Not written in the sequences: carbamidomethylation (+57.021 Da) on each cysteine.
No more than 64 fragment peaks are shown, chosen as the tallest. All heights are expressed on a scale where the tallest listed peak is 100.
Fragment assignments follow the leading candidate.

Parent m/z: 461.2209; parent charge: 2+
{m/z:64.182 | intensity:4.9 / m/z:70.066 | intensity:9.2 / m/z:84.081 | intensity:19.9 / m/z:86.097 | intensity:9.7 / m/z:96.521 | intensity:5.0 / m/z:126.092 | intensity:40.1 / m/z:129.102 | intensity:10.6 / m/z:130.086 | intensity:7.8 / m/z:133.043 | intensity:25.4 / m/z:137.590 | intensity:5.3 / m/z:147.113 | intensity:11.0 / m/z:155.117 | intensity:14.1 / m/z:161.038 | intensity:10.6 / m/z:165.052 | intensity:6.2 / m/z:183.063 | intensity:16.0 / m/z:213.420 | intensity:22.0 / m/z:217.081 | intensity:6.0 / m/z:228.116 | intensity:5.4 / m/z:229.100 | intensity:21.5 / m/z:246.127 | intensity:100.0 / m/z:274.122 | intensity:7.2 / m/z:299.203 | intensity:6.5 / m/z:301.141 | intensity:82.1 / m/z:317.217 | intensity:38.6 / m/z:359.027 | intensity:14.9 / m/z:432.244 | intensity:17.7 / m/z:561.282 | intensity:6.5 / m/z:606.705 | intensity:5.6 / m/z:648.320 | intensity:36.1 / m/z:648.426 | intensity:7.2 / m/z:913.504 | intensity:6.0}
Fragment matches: y1+ +K (147.113) | y2+ +K[+42.0106] (317.217) | y3+ +D (432.244) | y4+ +E (561.282) | y5+ +S (648.320) | b2+ +CL (274.122) | y1-H2O+ (129.102) | y1-NH3+ (130.086) | a1+ (133.043) | a2+ (246.127) | SE internal (217.081) | Imm-K-NH3 (84.081) | Imm-L/I (86.097) | Imm-K(ac)-NH3 (126.092)
Leading candidate: CLSEDK[+42.0106]K
Match probability: 99%
Could also be: none
PTMs: acetylation on K6
Chemical formula: C37H64N10O15S
Calculated mass: 920.4273 Da
Cleavages seen: 5 of 6
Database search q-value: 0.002
Protein's organism: Homo sapiens

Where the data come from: Source organism: Homo sapiens. Recorded for this sample: strain: SGBS; material: differentiating adipocytes (cells); treatment: adipogenic differentiation; extract: acetyl-lysine immunoaffinity enriched peptides. Digestion: trypsin. Tandem mass spectra were obtained on Q Exactive HF.